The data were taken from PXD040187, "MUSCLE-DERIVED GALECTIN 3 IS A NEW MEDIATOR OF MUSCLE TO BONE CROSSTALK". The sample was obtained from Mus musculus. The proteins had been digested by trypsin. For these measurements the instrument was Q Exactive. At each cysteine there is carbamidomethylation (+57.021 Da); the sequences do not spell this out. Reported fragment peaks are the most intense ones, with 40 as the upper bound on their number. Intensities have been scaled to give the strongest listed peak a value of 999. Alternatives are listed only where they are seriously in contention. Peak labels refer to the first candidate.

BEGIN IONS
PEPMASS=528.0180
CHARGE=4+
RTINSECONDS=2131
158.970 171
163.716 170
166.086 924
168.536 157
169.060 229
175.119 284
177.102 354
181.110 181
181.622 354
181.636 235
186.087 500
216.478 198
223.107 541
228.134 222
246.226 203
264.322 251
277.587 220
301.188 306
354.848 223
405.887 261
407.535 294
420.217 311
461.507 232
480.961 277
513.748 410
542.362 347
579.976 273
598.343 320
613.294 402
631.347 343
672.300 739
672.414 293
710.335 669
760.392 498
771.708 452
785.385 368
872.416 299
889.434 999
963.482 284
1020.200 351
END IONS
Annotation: 175.119 (y1 +R) | 631.347 (y5) | 760.392 (y6 +E) | 889.434 (y7 +E) | 513.748 (y8++ +H) | 613.294 (y11++ +GAA) | 672.300 (b6) | 785.385 (b7 +L) | 407.535 (b12+++) | 228.134 (int. VGA)
ID: AERNSNLVGAAHEELQQSR
Estimated confidence: 0.90
Calculated mass: 2108.0359 Da
Mass error: +3.3 ppm
Explained intensity: 32%
Protein: Prelamin-A/C (Lmna, P48678)
Protein positions: 278-296
Peptide ends: one end was not made by the enzyme
Residues the ladder does not order: A1-N6, G9-A11, L15-S18